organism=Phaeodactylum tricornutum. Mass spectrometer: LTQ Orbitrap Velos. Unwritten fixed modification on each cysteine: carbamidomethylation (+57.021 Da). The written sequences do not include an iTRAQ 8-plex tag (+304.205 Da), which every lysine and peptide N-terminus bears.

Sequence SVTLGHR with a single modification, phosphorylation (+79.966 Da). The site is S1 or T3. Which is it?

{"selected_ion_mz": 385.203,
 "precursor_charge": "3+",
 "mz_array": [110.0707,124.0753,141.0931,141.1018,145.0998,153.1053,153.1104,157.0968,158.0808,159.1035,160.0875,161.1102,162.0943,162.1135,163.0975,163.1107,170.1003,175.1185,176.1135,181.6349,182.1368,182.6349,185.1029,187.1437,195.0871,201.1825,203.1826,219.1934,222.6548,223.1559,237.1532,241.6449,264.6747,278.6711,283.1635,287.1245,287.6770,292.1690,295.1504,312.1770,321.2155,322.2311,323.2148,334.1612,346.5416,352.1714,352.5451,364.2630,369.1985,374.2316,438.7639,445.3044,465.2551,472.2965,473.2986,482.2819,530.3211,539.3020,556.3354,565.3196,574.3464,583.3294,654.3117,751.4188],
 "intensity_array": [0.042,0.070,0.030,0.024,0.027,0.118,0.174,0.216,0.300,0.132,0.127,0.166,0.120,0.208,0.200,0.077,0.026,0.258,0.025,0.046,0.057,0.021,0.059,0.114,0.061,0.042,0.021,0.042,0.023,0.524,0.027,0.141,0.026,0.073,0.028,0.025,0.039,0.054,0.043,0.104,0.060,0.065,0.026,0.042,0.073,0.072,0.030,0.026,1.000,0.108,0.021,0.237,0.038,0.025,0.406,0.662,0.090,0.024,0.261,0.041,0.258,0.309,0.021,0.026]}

The ions y5^2 at 292.1690 and y5 at 583.3294 fit S1 and not T3. The answer is S1, corresponding to S[Phospho]VTLGHR.

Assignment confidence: near certain
Fragment assignments:
y3 369.1985
y4 482.2819
b2-H3PO4 473.2986
y5 583.3294
b3-H3PO4 574.3464
y1 175.1185
y4^2 241.6449
y2 312.1770
y3-NH3 352.1714
internal-GH 195.0871
y3^2 185.1029
y5^2 292.1690
y2-NH3 295.1504
immonium H 110.0707
y5-H2O 565.3196
y4-NH3 465.2551
precursor-H3PO4^3 352.5451
y5-H2O^2 283.1635
b3-H2O 654.3117